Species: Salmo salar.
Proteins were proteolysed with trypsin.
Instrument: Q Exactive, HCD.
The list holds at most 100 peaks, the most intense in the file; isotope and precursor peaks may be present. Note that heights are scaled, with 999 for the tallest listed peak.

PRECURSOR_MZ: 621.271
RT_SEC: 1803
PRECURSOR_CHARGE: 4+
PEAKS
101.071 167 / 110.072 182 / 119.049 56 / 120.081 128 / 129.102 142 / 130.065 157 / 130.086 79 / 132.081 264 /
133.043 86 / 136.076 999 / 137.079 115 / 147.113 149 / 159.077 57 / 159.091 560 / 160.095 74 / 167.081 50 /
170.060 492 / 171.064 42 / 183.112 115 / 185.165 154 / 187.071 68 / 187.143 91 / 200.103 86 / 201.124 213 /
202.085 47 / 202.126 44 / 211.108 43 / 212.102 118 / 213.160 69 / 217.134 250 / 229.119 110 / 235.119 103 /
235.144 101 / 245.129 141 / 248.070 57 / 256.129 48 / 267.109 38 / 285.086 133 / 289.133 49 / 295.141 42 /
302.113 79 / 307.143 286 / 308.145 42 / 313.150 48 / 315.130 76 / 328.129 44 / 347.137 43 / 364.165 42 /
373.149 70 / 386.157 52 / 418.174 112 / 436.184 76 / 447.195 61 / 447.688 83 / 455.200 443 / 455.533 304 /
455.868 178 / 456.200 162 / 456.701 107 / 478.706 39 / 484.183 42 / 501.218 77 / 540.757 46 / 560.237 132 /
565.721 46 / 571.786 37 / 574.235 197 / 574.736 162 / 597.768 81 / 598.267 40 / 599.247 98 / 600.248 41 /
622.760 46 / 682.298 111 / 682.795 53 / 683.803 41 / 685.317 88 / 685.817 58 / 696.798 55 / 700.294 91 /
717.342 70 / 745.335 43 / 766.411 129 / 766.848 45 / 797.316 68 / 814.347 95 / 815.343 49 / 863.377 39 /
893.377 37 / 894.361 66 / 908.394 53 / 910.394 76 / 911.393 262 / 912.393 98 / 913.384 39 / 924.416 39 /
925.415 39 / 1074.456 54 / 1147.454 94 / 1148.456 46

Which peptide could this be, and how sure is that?
WDAQYPHEHPFYPNTYEC[+57.0215]K
Confidence in the match: near certain

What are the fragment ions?
101.071 → imm(Q)
110.072 → imm(H)
120.081 → imm(F)
129.102 → y1-H2O
130.086 → y1-NH3
133.043 → imm(C(cam))
136.076 → imm(Y)
137.079 → imm(Y) isotope
147.113 → y1
159.077 → int. DA-CO
159.091 → imm(W)
160.095 → imm(W) isotope
187.071 → int. DA
200.103 → int. AQ
212.102 → int. PN
217.134 → int. PF-CO
235.119 → int. PH
245.129 → int. PF
267.109 → int. HE
289.133 → y2-H2O
295.141 → int. PNT-H2O
302.113 → b2
307.143 → y2
308.145 → y2 isotope
313.150 → int. PNT
315.130 → int. DAQ
373.149 → b3
418.174 → y3-H2O
436.184 → y3
447.195 → y7-H2O++
447.688 → y7-NH3++
484.183 → b4-NH3
501.218 → int. PHEH
574.235 → b9-NH3++
574.736 → b9-NH3++ isotope
599.247 → y4
600.248 → y4 isotope
700.294 → y5
797.316 → y6-NH3
814.347 → y6
815.343 → y6 isotope
893.377 → y7-H2O
894.361 → y7-NH3
911.393 → y7
912.393 → y7 isotope
1074.456 → y8
1147.454 → b9-NH3
1148.456 → b9-NH3 isotope

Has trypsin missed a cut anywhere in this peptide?
None.